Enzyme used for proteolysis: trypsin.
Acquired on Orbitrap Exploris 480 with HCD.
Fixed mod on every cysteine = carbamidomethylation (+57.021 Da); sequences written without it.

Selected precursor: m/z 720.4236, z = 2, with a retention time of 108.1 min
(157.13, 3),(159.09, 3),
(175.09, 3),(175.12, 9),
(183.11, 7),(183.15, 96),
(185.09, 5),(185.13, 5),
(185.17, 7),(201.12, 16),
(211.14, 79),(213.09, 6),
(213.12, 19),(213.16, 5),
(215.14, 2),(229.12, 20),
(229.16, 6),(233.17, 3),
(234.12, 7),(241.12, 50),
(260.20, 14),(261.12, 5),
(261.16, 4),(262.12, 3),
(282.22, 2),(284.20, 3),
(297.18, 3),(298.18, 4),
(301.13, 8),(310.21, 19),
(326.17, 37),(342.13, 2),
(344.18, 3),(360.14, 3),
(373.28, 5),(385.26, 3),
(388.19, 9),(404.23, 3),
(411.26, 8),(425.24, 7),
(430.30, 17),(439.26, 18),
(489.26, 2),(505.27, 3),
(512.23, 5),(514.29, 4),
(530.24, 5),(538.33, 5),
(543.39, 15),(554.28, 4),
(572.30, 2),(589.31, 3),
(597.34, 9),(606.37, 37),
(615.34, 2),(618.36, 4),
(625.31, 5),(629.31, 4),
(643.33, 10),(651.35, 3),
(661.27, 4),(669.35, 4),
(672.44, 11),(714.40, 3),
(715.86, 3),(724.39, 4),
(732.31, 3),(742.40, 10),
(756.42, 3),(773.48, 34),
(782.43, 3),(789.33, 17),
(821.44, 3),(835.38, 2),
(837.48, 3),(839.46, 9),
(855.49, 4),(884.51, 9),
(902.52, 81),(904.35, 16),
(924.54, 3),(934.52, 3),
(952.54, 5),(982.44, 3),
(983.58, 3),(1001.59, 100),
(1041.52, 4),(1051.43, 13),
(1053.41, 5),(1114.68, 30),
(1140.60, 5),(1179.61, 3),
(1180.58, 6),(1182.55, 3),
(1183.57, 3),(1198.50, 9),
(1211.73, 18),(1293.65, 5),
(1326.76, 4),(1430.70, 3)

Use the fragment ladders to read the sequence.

Precursor at m/z 720.4236 and 2+, hence neutral mass 1438.833 Da.

Here is the y series, read from the C-terminus and starting from water plus a proton (19.018):
y2 260.20: +241.18 = maybe K + L/I; order not shown
y3 373.28: +113.08 = L/I
y4 430.30: +57.02 = G
y5 543.39: +113.09 = L/I
y6 672.44: +129.05 = E
y7 773.48: +101.04 = T
y8 902.52: +129.04 = E
y9 1001.59: +99.07 = V
y10 1114.68: +113.09 = L/I
y11 1211.73: +97.05 = P
y12 1326.76: +115.03 = D
MH+ - last y ion: 113.08 = L/I

Reading the b ions from the N-terminus, with a proton (1.007) as the start:
b2 229.12: +228.11 = maybe D + L/I, or E + V, or M + P; order not shown
b3 326.17: +97.05 = P
b4 439.26: +113.09 = L/I
b5 538.33: +99.07 = V

That gives LDPLVETELGL{241.18}; these steps do not settle the rest. Leu and Ile weigh the same, so both are written L.

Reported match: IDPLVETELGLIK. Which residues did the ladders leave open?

- IK: calculated 241.179, observed 241.18
Calculated mass 1438.828 Da; observed 1438.833 Da.

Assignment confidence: high, 99%
Labelled peaks: 183.15 -> int PL-CO | 185.09 -> int DP-CO | 185.17 -> int LV-CO | 201.12 -> a2 | 211.14 -> int PL | 213.09 -> int DP | 213.16 -> int LV | 229.12 -> b2 | 260.20 -> y2 | 284.20 -> int LGL | 298.18 -> a3 | 310.21 -> int PLV | 326.17 -> b3 | 342.13 -> int ETE-H2O | 344.18 -> int TEL | 360.14 -> int ETE | 373.28 -> y3 | 411.26 -> a4 | 425.24 -> int DPLV | 430.30 -> y4 | 439.26 -> b4 | 538.33 -> b5 | 543.39 -> y5 | 606.37 -> y11 2+ | 669.35 -> int PLVETE | 672.44 -> y6 | 773.48 -> y7 | 884.51 -> y8-H2O | 902.52 -> y8 | 983.58 -> y9-H2O | 1001.59 -> y9 | 1114.68 -> y10 | 1211.73 -> y11 | 1326.76 -> y12
Another precursor seems to contribute: NFELNIHLEGNFDLTGATR, charge 3, m/z 721.03; its peaks: 175.12 -> y1 | 262.12 -> b2 | 404.23 -> y4 | 505.27 -> y5 | 618.36 -> y6 | 1293.65 -> y12